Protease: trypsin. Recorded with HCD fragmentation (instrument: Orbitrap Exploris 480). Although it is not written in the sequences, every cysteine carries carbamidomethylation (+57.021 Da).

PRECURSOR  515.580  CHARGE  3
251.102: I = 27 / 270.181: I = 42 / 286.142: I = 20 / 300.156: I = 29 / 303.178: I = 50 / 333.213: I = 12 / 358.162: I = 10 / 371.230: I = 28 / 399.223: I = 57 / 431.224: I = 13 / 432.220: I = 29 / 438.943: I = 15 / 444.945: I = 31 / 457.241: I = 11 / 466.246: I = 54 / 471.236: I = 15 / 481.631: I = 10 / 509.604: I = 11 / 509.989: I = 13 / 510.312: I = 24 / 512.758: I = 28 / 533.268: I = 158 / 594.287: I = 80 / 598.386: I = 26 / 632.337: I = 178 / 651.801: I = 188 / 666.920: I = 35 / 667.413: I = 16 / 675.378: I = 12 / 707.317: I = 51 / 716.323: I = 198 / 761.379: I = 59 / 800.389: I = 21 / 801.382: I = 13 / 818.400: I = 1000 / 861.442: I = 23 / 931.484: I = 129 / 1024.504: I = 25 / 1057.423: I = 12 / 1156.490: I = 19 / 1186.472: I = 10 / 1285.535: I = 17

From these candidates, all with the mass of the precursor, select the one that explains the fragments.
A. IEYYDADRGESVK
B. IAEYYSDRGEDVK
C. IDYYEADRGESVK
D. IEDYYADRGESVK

Which one? D, IEDYYADRGESVK. b and y ion matches: 6 for A, 2 for B, 5 for C and 10 for D.

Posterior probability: 99%
Peak annotations:
ion	m/z
y3	333.21
y6	675.38
y8	861.44
y8^2	431.22
y9	1024.50
y9^2	512.76
y10^2	594.29
y11^2	651.80
y12^2	716.32
b3	358.16
y12-H2O^2	707.32